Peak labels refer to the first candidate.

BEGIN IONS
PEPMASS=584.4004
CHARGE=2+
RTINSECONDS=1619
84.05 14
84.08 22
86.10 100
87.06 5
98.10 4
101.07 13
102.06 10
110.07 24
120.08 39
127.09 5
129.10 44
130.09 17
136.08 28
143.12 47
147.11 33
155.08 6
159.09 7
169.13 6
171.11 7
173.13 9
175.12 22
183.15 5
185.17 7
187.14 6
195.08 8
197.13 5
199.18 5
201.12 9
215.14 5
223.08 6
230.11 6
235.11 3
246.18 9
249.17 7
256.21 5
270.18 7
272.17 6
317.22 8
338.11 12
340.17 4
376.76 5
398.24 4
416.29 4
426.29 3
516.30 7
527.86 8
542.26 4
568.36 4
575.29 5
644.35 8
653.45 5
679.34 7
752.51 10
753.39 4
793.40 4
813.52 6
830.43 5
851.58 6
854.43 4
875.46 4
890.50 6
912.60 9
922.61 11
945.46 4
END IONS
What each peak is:
immonium L/I 86.10
y1-H2O 129.10
y1 147.11
immonium K-NH3 84.08
y1-NH3 130.09
immonium Q-NH3 84.05
immonium Q 101.07
b9 922.61
b7 752.51
y9 912.60
y2 246.18
y10²⁺ 527.86
y3 317.22
int. VGL 270.18
y8 813.52
b8 851.58
b2 256.21
b7²⁺ 376.76
b6 653.45
y4 416.29
b8²⁺ 426.29
Ranked matches:
1. LK[Methyl]VGLQVVAVK (90%)
Mods: methylation on K2; Molecular formula: C55H102N14O13; Precursor mass error: +9.6 ppm; Source protein: 60 kDa heat shock protein, mitochondrial (HSPD1, P10809); Neutral mass: 1166.786 Da

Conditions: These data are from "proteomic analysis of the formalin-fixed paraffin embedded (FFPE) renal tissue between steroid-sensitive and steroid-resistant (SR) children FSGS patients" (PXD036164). This sample is of Homo sapiens origin. Experimental condition: material: kidney biopsy, formalin-fixed paraffin-embedded; clinical group: focal segmental glomerulosclerosis (children). The peptides come from proteins digested with trypsin. Fragment spectra were generated by HCD and measured on Q Exactive HF.